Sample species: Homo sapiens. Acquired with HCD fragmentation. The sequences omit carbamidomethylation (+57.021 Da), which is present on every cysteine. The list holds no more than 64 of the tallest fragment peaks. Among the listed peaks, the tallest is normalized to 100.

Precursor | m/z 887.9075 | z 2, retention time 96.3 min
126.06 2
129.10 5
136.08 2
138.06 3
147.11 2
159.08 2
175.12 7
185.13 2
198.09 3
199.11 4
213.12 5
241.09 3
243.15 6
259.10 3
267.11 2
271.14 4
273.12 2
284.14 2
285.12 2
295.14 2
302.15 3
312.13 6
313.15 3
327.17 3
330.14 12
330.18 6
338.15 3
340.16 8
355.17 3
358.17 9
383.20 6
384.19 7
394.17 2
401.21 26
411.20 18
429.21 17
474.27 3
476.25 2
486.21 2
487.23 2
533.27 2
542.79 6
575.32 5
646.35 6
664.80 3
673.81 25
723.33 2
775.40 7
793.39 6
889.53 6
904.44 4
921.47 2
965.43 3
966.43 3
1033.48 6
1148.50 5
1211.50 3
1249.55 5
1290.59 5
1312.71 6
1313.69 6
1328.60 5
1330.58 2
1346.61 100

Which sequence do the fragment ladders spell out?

The precursor ion (m/z 887.9075, charge 2+) has a neutral mass of 1773.800 Da.

Here is the y series, read from the C-terminus and starting from water plus a proton (19.018):
y1 175.12: +156.10 = R
y 474.27: +299.15 = a gap consistent with L/I + W
y 575.32: +101.05 = T
y 646.35: +71.03 = A
y 775.40: +129.05 = possibly E
y 904.44: +129.04 = E
y 1033.48: +129.04 = E
y 1148.50: +115.02 = D
y 1249.55: +101.05 = T
y 1346.61: +97.06 = P
MH+ exceeds the last y ion by 428.20, corresponding to residues left unassigned

b-ion series, N-terminus onward, starting at 1.007 (a proton):
b2 159.08: +158.07 = a gap consistent with A + S, or G + T
b 273.12: +114.04 = possibly N, or G + G
b 330.14: +57.02 = G
b 429.21: +99.07 = V

These steps get as far as [158.07][114.04]GVPTDEE[129.05]AT[299.15]R, leaving the gaps open.

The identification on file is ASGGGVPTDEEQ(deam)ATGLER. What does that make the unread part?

The gap of 158.07 is AS, calculated 158.069.
The gap of 114.04 is GG, calculated 114.043.
The gap of 129.05 is Q(deam), calculated 129.043.
The gap of 299.15 is GLE, calculated 299.148.
The whole peptide comes to 1773.802 Da, against 1773.800 measured.

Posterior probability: 99%
Fragment annotation: 159.08 [b2]; 175.12 [y1]; 198.09 [b3-18]; 199.11 [internal PT]; 259.10 [internal SGGG]; 271.14 [internal GGGV]; 273.12 [b4]; 302.15 [a5]; 312.13 [b5-18]; 330.14 [b5]; 401.21 [a6]; 411.20 [b6-18]; 429.21 [b6]; 474.27 [y4]; 575.32 [y5]; 646.35 [y6]; 664.80 [y12-18(2+)]; 673.81 [y12(2+)]; 775.40 [y7]; 904.44 [y8]; 1033.48 [y9]; 1148.50 [y10]; 1249.55 [y11]; 1328.60 [y12-18]; 1346.61 [y12]